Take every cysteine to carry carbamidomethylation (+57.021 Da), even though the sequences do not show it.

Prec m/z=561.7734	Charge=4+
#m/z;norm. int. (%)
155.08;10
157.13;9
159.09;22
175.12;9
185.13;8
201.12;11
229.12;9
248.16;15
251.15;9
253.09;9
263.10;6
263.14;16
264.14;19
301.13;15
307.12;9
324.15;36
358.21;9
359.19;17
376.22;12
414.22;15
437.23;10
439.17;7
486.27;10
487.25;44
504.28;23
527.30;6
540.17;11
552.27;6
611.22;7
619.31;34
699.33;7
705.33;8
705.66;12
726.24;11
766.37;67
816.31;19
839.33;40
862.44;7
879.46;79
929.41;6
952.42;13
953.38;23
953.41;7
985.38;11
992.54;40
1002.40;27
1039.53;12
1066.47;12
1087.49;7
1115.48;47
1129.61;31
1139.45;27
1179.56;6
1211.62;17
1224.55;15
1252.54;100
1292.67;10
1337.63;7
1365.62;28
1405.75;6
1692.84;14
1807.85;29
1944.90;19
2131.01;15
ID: IWHDGDDLYHIIFDQQTK - 0.99
Modified residues: none; Calculated mass: 2243.0647 Da; Mass error: -0.1 ppm; Share of listed intensity explained: 74%; Bond coverage: 14 of 17; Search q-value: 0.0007; Protein: tRNA/tmRNA (uracil-C(5))-methyltransferase (trmA, A0A7H8UBJ6); Organism: Enterobacter cloacae; Measured neutral mass: 2243.064 Da
Assigned peaks: 159.09: immonium W, 201.12: internal-DL-CO, 229.12: internal-DL, 248.16: y2, 251.15: internal-HI, 253.09: internal-HD, 263.10: internal-FD, 301.13: internal-YH, 324.15: internal-WH, 358.21: y3-H2O, 359.19: y3-NH3, 376.22: y3, 414.22: internal-LYH, 437.23: b3, 439.17: internal-WHD, 486.27: y4-H2O, 487.25: y4-NH3, 504.28: y4, 527.30: internal-LYHI, 619.31: y5, 766.37: y6, 839.33: b7, 862.44: y7-NH3, 879.46: y7, 952.42: b8, 992.54: y8, 1087.49: a9, 1115.48: b9, 1129.61: y9, 1224.55: a10, 1252.54: b10, 1292.67: y10, 1337.63: a11, 1365.62: b11, 1405.75: y11, 1692.84: y14, 1807.85: y15, 1944.90: y16, 2131.01: y17

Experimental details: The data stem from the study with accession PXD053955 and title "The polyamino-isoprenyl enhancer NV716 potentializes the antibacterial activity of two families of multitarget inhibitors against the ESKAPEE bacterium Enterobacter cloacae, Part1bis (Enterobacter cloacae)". Sampled organism(s): Enterobacter cloacae. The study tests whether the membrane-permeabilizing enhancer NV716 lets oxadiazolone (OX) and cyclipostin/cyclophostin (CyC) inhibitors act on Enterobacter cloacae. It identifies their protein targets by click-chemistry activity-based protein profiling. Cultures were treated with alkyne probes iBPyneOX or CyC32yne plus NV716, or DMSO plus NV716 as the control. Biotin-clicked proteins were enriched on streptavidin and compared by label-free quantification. Sample details: strain: ATCC 23355; material: cell lysate; extract: streptavidin enrichment of click-labelled proteins. Proteolytic enzyme: trypsin. Spectra from Q Exactive Plus. Fragment peaks have been charge-reduced to 1+ wherever their charge could be determined.